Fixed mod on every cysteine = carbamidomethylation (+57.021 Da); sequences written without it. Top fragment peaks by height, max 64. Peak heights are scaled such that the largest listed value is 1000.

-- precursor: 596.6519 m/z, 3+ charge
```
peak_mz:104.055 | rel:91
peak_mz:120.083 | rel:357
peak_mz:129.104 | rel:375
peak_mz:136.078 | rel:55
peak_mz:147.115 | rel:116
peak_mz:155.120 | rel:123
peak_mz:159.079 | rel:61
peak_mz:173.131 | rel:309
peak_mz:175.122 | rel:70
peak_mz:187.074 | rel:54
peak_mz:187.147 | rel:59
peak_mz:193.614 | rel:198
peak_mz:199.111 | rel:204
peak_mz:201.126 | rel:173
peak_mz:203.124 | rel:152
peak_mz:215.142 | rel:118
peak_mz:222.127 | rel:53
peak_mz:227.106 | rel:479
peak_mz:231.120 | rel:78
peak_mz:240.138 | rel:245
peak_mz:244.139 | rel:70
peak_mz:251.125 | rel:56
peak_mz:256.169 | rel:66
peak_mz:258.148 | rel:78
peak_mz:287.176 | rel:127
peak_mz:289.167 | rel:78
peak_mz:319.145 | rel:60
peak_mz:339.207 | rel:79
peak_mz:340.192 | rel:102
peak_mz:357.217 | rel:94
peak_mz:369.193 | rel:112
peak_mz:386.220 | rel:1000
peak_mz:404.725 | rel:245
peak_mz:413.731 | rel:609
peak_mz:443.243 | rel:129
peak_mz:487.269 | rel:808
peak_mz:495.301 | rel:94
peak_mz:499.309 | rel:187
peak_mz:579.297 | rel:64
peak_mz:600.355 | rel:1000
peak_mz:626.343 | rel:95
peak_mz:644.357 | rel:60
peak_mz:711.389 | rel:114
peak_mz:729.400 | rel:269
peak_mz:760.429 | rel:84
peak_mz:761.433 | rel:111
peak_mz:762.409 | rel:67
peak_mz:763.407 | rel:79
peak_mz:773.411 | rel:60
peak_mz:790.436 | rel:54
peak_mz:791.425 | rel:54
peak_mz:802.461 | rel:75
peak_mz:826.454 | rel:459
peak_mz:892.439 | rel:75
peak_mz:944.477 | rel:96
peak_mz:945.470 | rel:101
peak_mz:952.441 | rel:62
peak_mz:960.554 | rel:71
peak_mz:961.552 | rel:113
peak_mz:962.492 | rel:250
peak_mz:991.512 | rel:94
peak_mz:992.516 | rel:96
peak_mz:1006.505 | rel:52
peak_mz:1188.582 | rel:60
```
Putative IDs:
1. EKVGVMFGNPEITPGGR	99%
Modifications: none
Monoisotopic mass: 1786.9036 Da
Precursor mass error: +16.9 ppm
Share of listed intensity explained: 74%
Cleavages seen: 11 of 16
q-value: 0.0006
Precursor neutral mass: 1786.934 Da
Fragment matches: 104.055 imm. M; 120.083 imm. F; 175.122 y1; 187.147 int. IT-CO; 193.614 y4²⁺; 199.111 b4-NH3²⁺; 203.124 int. VM-CO; 215.142 int. IT; 227.106 int. PE; 231.120 int. VM; 240.138 b2-H2O; 244.139 y5²⁺; 256.169 int. VGV; 258.148 b2; 289.167 y3; 319.145 int. FGN; 339.207 b3-H2O; 340.192 b3-NH3; 357.217 b3; 369.193 y4-NH3; 386.220 y4; 404.725 y8-H2O²⁺; 413.731 y8²⁺; 487.269 y5; 495.301 b5-H2O; 600.355 y6; 626.343 b6-H2O; 644.357 b6; 711.389 y7-H2O; 729.400 y7; 773.411 b7-H2O; 791.425 b7; 826.454 y8; 944.477 b9-H2O; 945.470 b9-NH3; 962.492 b9; 1188.582 b11

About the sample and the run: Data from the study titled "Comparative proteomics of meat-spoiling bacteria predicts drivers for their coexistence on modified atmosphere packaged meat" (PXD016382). Recorded for this sample: material: bacterial cells; medium: meat simulation medium; time: exponential growth phase. The peptides result from digestion with trypsin. The mass spectrometer used was Q Exactive HF-X, with HCD as the fragmentation method.